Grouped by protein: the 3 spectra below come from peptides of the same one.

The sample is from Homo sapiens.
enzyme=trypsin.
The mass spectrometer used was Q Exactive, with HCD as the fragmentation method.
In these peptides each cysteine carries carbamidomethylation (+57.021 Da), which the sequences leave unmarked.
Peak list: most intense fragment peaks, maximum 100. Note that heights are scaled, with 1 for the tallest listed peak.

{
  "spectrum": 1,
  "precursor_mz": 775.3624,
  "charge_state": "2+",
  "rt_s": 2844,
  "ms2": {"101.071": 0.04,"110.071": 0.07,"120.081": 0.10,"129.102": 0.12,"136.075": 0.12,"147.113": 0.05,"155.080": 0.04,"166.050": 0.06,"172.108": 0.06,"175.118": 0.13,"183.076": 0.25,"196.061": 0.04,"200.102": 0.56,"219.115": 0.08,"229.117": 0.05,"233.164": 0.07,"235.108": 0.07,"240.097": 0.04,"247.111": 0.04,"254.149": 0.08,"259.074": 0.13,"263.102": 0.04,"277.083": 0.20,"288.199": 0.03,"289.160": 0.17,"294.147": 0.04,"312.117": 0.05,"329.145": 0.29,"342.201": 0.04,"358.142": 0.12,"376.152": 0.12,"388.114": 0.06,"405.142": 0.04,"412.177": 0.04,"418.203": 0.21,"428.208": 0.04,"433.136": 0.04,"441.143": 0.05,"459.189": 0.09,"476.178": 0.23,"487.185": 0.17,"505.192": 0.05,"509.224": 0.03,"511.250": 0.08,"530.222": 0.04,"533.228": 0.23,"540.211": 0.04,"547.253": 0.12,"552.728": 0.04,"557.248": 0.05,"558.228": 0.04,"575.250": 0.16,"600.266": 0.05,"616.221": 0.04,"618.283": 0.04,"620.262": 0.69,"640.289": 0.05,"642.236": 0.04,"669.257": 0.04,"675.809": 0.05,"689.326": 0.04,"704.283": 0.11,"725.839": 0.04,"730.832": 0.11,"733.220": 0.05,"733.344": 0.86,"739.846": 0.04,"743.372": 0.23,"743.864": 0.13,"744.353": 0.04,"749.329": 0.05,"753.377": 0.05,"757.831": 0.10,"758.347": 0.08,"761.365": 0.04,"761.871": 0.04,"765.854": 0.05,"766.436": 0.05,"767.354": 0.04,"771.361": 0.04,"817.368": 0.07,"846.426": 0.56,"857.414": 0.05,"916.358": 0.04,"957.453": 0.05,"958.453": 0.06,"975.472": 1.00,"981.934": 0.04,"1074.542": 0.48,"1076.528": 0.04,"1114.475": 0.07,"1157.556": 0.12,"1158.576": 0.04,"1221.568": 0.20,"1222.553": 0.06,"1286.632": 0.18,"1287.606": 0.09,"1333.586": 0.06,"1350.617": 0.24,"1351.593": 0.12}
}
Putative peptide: AQQ(deam)M(ox)VEILSDENR
Match confidence: 0.99
Explained peaks: imm Q (101.07), a2 (172.11), y1 (175.12), b2-NH3 (183.08), b2 (200.10), int M(ox)V-CO (219.12), int VE (229.12), int M(ox)V (247.11), int Q(deam)M(ox) (277.08), y2 (289.16), b3-NH3 (312.12), b3 (329.15), int VEI (342.20), int Q(deam)M(ox)V (376.15), int QQ(deam)M(ox) (405.14), y3 (418.20), b4 (476.18), int Q(deam)M(ox)VE (505.19), b5-CH4SO (511.25), y4 (533.23), a5 (547.25), b5-NH3 (558.23), b5 (575.25), y5 (620.26), b6-CH4SO (640.29), y11++ (675.81), b6 (704.28), y12-H2O++ (730.83), y6 (733.34), y12++ (739.85), b7-CH4SO (753.38), b7 (817.37), y7 (846.43), y8-H2O (957.45), y8-NH3 (958.45), y8 (975.47), y9 (1074.54), y10 (1221.57), y11-NH3 (1333.59), y11 (1350.62)

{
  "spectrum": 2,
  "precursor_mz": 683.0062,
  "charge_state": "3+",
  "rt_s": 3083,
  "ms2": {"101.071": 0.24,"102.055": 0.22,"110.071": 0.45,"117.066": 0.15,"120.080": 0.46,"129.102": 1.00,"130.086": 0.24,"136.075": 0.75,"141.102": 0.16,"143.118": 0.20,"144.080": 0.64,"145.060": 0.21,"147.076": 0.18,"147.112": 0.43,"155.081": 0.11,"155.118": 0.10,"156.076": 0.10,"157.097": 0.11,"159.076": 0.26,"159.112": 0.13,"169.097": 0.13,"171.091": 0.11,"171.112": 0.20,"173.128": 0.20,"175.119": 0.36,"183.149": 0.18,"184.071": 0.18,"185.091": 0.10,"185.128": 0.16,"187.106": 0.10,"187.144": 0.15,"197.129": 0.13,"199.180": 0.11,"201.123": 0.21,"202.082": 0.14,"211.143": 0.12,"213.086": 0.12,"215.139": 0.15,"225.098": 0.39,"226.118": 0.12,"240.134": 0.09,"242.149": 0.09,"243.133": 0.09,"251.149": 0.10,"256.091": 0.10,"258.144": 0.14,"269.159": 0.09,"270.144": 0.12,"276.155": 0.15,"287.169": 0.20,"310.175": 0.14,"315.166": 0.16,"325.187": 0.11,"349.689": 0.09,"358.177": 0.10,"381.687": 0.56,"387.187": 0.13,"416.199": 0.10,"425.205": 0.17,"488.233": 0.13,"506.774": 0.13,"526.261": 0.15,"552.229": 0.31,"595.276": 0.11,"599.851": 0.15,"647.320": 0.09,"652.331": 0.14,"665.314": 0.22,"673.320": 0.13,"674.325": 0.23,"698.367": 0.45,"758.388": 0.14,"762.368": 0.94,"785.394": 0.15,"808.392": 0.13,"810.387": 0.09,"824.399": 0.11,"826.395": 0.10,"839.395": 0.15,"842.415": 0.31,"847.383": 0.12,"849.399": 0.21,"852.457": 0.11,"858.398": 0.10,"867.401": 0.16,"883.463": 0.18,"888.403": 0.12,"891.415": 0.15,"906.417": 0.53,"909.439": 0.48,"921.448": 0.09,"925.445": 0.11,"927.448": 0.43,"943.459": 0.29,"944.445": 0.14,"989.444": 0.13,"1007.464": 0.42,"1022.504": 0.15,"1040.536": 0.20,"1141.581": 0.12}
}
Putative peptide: GSGLLSHSSTLTGSPIM(ox)EEK
Match confidence: 0.99
Explained peaks: imm E (102.06), imm H (110.07), a2 (117.07), y1-H2O (129.10), y1-NH3 (130.09), b2 (145.06), y1 (147.11), b3-H2O (184.07), b3 (202.08), y2-H2O (258.14), y2 (276.16), a4 (287.17), b4 (315.17), y6-CH4SO++ (349.69), int PIM(ox) (358.18), y6++ (381.69), y3-H2O (387.19), y7-H2O++ (416.20), y7++ (425.21), y4-CH4SO (488.23), y4 (552.23), b7 (652.33), y5 (665.31), y6-CH4SO (698.37), y6 (762.37), b9-H2O (808.39), y15++ (810.39), b9 (826.40), y7 (849.40), y16-NH3++ (858.40), y8-H2O (888.40), y8 (906.42), b10-H2O (909.44), b10 (927.45), y18-NH3++ (943.46), y9-H2O (989.44), y9 (1007.46), b11 (1040.54), b12 (1141.58)

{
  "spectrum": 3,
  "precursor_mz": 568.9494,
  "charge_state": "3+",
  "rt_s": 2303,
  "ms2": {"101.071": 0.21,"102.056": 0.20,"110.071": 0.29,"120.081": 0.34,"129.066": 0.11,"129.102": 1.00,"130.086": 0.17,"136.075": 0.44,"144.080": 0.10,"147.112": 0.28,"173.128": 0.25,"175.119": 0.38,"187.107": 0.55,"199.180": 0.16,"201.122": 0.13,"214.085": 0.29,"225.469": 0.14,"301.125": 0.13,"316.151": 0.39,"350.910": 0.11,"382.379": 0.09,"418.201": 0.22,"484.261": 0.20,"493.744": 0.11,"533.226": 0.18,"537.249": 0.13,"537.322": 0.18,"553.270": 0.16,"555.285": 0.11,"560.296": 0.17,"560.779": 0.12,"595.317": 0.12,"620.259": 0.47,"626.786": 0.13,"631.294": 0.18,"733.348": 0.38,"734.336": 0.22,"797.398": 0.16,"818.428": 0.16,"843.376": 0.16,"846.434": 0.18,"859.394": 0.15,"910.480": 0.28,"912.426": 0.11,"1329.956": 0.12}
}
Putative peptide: RAQQM(ox)VEILSDENR
Match confidence: 0.99
Explained peaks: imm Q (101.07), imm E (102.06), y1 (175.12), b5++ (316.15), y3 (418.20), b4 (484.26), y4 (533.23), y5 (620.26), b5 (631.29), y6 (733.35), y7 (846.43), b7 (859.39)

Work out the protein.
Angiomotin (AMOT, Q4VCS5).

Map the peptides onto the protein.
RAQQMVEILSDENR (433-446), AQQMVEILSDENR (434-446), GSGLLSHSSTLTGSPIMEEK (795-814).

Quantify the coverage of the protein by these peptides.
3% of the sequence (34 out of 1084 residues).